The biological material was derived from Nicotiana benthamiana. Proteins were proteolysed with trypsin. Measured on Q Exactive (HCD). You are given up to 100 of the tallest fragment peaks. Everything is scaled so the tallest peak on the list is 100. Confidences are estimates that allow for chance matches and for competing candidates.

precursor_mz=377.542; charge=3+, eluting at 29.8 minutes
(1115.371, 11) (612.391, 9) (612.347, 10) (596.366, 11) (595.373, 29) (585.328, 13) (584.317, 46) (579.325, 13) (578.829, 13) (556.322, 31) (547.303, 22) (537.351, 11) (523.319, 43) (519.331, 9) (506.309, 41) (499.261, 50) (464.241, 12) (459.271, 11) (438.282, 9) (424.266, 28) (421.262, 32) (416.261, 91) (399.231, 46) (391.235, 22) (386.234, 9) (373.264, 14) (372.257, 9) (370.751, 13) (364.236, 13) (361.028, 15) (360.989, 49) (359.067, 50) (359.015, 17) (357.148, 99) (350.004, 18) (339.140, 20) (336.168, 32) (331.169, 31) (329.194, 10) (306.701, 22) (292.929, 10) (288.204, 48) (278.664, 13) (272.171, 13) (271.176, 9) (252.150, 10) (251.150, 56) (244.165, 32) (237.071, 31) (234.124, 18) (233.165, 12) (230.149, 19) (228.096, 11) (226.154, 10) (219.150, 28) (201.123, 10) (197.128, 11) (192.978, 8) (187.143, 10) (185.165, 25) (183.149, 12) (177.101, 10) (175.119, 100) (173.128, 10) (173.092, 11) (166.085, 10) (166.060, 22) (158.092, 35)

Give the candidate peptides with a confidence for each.
LHLGYMQIR
Confidence: 0.99

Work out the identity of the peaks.
y1-NH3+	158.09
y1+	175.12
b2+	251.15
y2-NH3+	271.18
y2+	288.20
b3+	364.24
y3-NH3+	399.23
y3+	416.26
b4+	421.26
y4+	547.30
a5+	556.32
b5+	584.32